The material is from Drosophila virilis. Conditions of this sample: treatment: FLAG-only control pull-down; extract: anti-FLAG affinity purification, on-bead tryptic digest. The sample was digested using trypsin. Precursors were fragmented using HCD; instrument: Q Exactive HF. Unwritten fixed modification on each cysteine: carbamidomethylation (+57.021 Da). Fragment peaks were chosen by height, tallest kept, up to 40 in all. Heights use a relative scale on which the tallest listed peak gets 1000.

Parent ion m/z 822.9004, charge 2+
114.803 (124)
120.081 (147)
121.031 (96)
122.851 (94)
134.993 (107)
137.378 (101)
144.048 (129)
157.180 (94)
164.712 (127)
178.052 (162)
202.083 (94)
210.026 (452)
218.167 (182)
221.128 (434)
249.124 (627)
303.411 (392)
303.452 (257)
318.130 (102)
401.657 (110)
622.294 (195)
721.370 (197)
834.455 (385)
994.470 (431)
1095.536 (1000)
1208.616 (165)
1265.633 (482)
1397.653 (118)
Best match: TFMGITCLVQMSTR 99%
Mods: only the fixed ones
Molecular formula: C69H117N19O21S3
Monoisotopic mass: 1643.7834 Da
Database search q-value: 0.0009
Measured neutral mass: 1643.786 Da
Ions assigned:
114.803 (124) none
120.081 (147) imm F
121.031 (96) none
122.851 (94) none
134.993 (107) none
137.378 (101) none
144.048 (129) none
157.180 (94) none
164.712 (127) none
178.052 (162) none
202.083 (94) none
210.026 (452) none
218.167 (182) none
221.128 (434) a2
249.124 (627) b2
303.411 (392) none
303.452 (257) none
318.130 (102) none
401.657 (110) none
622.294 (195) y5
721.370 (197) y6
834.455 (385) y7
994.470 (431) y8
1095.536 (1000) y9
1208.616 (165) y10
1265.633 (482) y11
1397.653 (118) none